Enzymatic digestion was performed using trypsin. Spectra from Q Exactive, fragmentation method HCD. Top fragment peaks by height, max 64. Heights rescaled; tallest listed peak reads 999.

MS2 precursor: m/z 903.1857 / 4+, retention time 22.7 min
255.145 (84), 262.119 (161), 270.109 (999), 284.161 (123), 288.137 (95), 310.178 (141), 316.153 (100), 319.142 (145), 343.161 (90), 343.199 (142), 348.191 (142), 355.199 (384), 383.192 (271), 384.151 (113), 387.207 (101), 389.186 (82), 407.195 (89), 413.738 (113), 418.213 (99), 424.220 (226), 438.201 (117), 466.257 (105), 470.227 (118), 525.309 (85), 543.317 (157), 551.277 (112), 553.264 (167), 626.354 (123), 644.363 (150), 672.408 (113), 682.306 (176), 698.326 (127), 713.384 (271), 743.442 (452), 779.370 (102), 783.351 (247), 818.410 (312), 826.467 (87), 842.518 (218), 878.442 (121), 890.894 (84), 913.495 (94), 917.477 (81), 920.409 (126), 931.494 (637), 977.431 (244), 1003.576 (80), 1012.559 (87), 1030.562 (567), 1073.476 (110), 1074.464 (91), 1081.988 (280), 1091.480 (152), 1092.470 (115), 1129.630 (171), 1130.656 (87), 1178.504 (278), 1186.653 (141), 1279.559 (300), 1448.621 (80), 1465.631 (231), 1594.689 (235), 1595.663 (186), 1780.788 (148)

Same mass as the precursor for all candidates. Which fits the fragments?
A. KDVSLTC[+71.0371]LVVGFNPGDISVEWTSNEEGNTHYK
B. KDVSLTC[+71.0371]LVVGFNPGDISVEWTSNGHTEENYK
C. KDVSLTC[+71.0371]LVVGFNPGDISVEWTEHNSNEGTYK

Best fit: B

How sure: strong
Peaks accounted for: 310.178 -> y2 | 424.220 -> y3 | 553.264 -> y4 | 682.306 -> y5 | 783.351 -> y6 | 920.409 -> y7 | 977.431 -> y8 | 1091.480 -> y9 | 1178.504 -> y10 | 1279.559 -> y11 | 1465.631 -> y12 | 1594.689 -> y13 | 1780.788 -> y15 | 890.894 -> y15++ | 1081.988 -> y19++ | 343.199 -> b3 | 543.317 -> b5 | 644.363 -> b6 | 818.410 -> b7 | 931.494 -> b8 | 1030.562 -> b9 | 1129.630 -> b10 | 1186.653 -> b11 | 407.195 -> y3-NH3 | 1073.476 -> y9-H2O | 1448.621 -> y12-NH3 | 525.309 -> b5-H2O | 626.354 -> b6-H2O | 1012.559 -> b9-H2O | 262.119 -> internal FN | 270.109 -> internal PGD | 288.137 -> internal C[+71.0371]L | 316.153 -> internal DIS | 319.142 -> internal GFN | 383.192 -> internal PGDI | 384.151 -> internal NPGD | 387.207 -> internal C[+71.0371]LV | 389.186 -> internal LTC[+71.0371] | 418.213 -> internal VGFN | 470.227 -> internal PGDIS